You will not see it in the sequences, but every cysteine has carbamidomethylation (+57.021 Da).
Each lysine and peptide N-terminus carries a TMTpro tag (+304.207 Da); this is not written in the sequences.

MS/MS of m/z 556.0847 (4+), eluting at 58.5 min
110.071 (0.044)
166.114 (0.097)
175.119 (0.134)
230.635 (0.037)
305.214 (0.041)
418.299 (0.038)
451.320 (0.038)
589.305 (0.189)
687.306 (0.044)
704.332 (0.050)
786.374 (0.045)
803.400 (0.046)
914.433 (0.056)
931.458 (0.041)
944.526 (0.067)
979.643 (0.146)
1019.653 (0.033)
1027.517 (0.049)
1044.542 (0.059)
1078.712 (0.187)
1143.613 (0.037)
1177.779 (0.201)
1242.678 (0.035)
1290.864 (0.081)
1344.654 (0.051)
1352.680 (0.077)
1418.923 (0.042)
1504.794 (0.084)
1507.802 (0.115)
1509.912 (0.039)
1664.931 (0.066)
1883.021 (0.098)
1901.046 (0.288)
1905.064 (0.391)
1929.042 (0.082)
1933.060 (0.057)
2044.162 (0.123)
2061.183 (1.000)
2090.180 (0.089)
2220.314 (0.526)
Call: LKEVVLQVDEERR, 99%
Mods: only the fixed ones; Explained intensity: 34%; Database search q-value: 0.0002; From protein: Myosin heavy chain 14 (Myh14, A0A8I6A9A3); Position in protein: 1913-1925; Organism: Rattus norvegicus; Order not fixed by the main ion series: K2-E3
Ion assignments:
b5 1177.779
y4 589.305
b4 1078.712
b3 979.643
y1 175.119
y2++ 166.114
b6 1290.864
y8 1044.542
y7-NH3 914.433
y5 704.332
y8-NH3 1027.517
y6 803.400
y6-NH3 786.374
y5-NH3 687.306
b7 1418.923
y7 931.458
cleaved tag 305.214
b1 418.299
y3++ 230.635
y9 1143.613
y10 1242.678

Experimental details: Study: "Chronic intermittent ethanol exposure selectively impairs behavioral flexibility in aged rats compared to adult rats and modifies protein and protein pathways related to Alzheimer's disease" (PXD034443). Sample organism: Rattus norvegicus. The sample: material: hippocampus; time: aged (70 weeks old at start); tmt mix: ethanol gavage and water gavage rats; fraction: 8. The peptides come from proteins digested with trypsin. The peptides were measured on Q Exactive HF.